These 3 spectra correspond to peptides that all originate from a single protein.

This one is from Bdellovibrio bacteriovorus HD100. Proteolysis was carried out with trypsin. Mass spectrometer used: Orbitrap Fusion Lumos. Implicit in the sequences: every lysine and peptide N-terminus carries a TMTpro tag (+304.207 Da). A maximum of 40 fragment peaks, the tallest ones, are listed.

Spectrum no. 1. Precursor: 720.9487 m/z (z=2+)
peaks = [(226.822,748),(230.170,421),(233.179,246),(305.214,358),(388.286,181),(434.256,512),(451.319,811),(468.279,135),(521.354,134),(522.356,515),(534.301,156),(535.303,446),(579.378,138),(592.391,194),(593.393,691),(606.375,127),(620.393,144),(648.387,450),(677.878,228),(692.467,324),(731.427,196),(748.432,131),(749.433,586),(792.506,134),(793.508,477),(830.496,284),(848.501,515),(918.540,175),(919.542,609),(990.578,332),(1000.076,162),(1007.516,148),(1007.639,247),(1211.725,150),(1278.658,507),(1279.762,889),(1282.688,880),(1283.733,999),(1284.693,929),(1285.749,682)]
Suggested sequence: ETITVAAK
Assignment confidence: secure
What each peak is: 451.32: y1; 593.39: y3; 919.54: b6; 749.43: b4; 848.50: b5; 522.36: y2; 434.26: b1; 793.51: y5; 648.39: b3; 535.30: b2; 305.21: intact tag; 990.58: b7; 692.47: y4; 830.50: b5-H2O; 1007.64: y7; 731.43: b4-H2O; 620.39: a3

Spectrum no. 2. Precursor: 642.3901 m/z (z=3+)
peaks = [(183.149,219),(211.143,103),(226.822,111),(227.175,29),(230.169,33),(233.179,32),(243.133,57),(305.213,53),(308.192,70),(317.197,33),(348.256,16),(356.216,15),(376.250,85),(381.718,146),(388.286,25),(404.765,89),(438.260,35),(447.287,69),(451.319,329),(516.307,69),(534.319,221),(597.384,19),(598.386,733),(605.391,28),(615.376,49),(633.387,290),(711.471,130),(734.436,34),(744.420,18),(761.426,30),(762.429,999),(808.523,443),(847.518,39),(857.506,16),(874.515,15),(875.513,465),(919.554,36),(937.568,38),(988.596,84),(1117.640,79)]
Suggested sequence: AASVELLEPIFK
Assignment confidence: secure
What each peak is: 762.43: b5; 598.39: y2; 875.51: b6; 808.52: y4; 451.32: y1; 633.39: b4; 534.32: b3; 183.15: internal PI-CO; 711.47: y3; 211.14: internal PI; 404.77: y4++; 376.25: b1; 988.60: b7; 1117.64: b8; 447.29: b2; 516.31: b3-H2O; 243.13: internal EL; 305.21: intact tag; 615.38: b4-H2O; 847.52: a6; 937.57: y5; 919.55: y5-H2O; 734.44: a5; 227.18: internal LL; 605.39: a4; 744.42: b5-H2O; 348.26: a1; 857.51: b6-H2O; 356.22: internal ELL

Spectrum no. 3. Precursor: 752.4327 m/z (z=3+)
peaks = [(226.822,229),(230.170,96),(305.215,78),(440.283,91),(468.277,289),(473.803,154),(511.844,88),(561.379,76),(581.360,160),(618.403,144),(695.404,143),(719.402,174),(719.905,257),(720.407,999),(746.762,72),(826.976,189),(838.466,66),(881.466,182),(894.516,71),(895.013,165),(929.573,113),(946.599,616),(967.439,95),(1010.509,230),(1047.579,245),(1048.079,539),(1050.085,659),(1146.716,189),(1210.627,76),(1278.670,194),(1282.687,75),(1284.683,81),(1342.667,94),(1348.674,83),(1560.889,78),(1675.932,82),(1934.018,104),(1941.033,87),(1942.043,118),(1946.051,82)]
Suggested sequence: YLNGEEVTVPELKR
Assignment confidence: secure
What each peak is: 946.60: y5; 468.28: b1; 1010.51: b6; 1146.72: y7; 881.47: b5; 581.36: b2; 473.80: y5++; 695.40: b3; 929.57: y5-NH3; 440.28: a1; 1560.89: y11; 305.22: intact tag; 1210.63: b8; 746.76: p-NH3+++; 894.52: y13++

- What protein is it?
  Elongation factor G 1 (fusA1, Q6MJ13).

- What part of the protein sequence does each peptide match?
  YLNGEEVTVPELKR (235-248), ETITVAAK (490-497), AASVELLEPIFK (602-613).

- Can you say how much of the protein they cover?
  34 out of 701 residues (5%).